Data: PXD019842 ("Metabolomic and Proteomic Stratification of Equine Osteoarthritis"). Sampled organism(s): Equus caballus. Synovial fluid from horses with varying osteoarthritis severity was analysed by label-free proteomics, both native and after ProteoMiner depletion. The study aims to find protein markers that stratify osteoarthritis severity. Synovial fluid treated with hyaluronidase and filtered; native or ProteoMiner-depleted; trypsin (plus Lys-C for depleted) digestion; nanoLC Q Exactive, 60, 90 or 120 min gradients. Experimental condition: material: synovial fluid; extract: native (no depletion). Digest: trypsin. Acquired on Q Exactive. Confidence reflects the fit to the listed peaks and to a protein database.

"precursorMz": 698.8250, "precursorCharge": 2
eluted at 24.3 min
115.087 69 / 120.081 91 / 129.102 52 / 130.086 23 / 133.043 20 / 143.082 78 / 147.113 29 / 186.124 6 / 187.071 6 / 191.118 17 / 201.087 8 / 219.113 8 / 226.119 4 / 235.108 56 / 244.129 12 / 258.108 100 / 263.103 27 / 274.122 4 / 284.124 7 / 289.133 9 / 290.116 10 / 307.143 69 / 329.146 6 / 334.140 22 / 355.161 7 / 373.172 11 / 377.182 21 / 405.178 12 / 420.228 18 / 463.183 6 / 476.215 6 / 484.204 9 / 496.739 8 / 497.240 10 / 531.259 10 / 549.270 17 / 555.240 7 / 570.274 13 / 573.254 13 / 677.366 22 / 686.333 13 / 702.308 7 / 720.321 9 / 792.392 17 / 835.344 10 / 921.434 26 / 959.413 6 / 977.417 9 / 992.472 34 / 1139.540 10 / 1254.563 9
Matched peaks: 115.087 is a2, 120.081 is immonium F, 129.102 is y1-H2O, 130.086 is y1-NH3, 133.043 is immonium C(cam), 143.082 is b2, 147.113 is y1, 187.071 is internal AD, 191.118 is internal FA-CO, 201.087 is internal AE, 219.113 is internal FA, 235.108 is internal DF-CO, 244.129 is internal DK, 258.108 is b3, 263.103 is internal DF, 274.122 is internal IC[Carbamidomethyl], 289.133 is y2-H2O, 290.116 is y2-NH3, 307.143 is y2, 334.140 is internal ADF, 355.161 is internal EDK-H2O, 373.172 is internal EDK, 377.182 is a4, 405.178 is b4, 420.228 is y3, 463.183 is internal DFAE, 476.215 is b5, 496.739 is y8^2+, 531.259 is y4-H2O, 549.270 is y4, 570.274 is y9^2+, 677.366 is y5, 792.392 is y6, 921.434 is y7, 959.413 is b9-H2O, 977.417 is b9, 992.472 is y8, 1139.540 is y9, 1254.563 is y10
Possible identities:
1. AADFAEDKEIC[Carbamidomethyl]K - 99%
Mods: carbamidomethylation on C11; Elemental formula: C59H93N15O22S; Calculated monoisotopic mass: 1395.6340 Da; Error: +1.0 ppm; Share of listed intensity explained: 91%; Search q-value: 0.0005; Order taken from the database: none